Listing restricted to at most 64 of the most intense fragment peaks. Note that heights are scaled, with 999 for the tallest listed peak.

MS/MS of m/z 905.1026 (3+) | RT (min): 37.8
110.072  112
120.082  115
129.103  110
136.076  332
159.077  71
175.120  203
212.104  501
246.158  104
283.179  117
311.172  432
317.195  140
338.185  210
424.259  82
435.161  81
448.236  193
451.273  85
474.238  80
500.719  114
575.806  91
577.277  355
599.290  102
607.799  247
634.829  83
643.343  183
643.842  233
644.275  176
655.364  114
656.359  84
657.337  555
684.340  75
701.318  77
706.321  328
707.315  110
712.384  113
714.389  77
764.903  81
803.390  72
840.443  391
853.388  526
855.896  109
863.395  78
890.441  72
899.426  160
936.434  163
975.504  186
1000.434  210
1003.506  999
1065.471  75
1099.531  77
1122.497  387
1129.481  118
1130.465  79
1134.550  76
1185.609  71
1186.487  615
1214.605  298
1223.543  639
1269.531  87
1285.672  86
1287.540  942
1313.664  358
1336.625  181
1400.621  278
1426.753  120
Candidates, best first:
  LSHLGFGQYPNVITGEM[+15.9949]FEEMAAR: 99%
PTMs: oxidation on M17
Monoisotopic mass: 2712.2676 Da
Cleavages seen: 19 of 23
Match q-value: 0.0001
Observed mass: 2712.286 Da
Peaks accounted for: 110.072 (imm. H) | 120.082 (imm. F) | 136.076 (imm. Y) | 159.077 (internal TG) | 175.120 (y1) | 212.104 (internal PN) | 246.158 (y2) | 311.172 (internal PNV) | 317.195 (y3) | 338.185 (b3) | 424.259 (internal PNVI) | 435.161 (internal TGEM[+15.9949]) | 448.236 (y4) | 451.273 (b4) | 474.238 (internal YPNV) | 500.719 (y8++) | 577.277 (y5) | 599.290 (b11-NH3++) | 607.799 (b11++) | 644.275 (y11++) | 655.364 (b6) | 657.337 (b12++) | 706.321 (y6) | 712.384 (b7) | 840.443 (b8) | 853.388 (y7) | 855.896 (y15++) | 899.426 (parent-NH3+++) | 936.434 (y8-CH4SO) | 975.504 (a9) | 1000.434 (y8) | 1003.506 (b9) | 1065.471 (y9-CH4SO) | 1122.497 (y10-CH4SO) | 1129.481 (y9) | 1186.487 (y10) | 1214.605 (b11) | 1223.543 (y11-CH4SO) | 1269.531 (y11-H2O) | 1285.672 (a12) | 1287.540 (y11) | 1313.664 (b12) | 1336.625 (y12-CH4SO) | 1400.621 (y12) | 1426.753 (b13)

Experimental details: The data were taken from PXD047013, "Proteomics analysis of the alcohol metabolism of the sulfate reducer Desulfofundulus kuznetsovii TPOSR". Origin (species): Desulfofundulus sp. TPOSR. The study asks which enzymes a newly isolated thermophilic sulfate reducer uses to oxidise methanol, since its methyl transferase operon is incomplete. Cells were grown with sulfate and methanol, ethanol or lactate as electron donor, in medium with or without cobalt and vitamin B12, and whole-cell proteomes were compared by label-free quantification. The sample: strain: TPOSR (DSM 110707); genome: GCF_011393055.1; material: cells; treatment: lactate (20 mM) as electron donor; time: mid-exponential phase. Digest: trypsin. The instrument was Orbitrap Exploris 480, and the fragmentation method was HCD.